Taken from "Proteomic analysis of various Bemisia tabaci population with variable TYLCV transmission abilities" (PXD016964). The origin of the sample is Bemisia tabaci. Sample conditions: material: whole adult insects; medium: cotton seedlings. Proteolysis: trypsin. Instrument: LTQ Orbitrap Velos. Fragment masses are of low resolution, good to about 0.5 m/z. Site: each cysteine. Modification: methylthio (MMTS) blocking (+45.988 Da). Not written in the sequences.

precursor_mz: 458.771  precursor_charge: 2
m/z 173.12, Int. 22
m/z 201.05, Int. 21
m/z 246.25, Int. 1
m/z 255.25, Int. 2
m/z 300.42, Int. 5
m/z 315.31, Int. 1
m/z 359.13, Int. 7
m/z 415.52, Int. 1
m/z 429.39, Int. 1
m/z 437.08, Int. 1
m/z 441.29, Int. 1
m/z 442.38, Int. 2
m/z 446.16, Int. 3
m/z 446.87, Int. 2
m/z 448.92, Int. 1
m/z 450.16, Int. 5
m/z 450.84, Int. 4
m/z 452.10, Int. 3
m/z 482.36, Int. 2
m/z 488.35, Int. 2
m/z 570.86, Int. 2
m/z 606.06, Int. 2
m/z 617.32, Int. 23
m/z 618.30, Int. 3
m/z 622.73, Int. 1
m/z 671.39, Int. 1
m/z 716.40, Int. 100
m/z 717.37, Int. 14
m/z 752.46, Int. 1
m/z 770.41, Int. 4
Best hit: SLVEEIVK (prob. 0.99)
Mods: none; Calculated mass: 915.5277 Da; Matched intensity: 81%; Cleavages seen: 4 of 7; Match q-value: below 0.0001; Source protein: Elongation factor 1 beta central acidic region eukaryote domain-containing protein (BEMITA_LOCUS4013, A0A9P0A635); Residues: 43-50; Taxon: Bemisia tabaci
Ions assigned: 359.13 = y3 | 617.32 = y5 | 716.40 = y6 | 201.05 = b2 | 770.41 = b7 | 173.12 = a2 | 618.30 = y5 M+1 | 717.37 = y6 M+1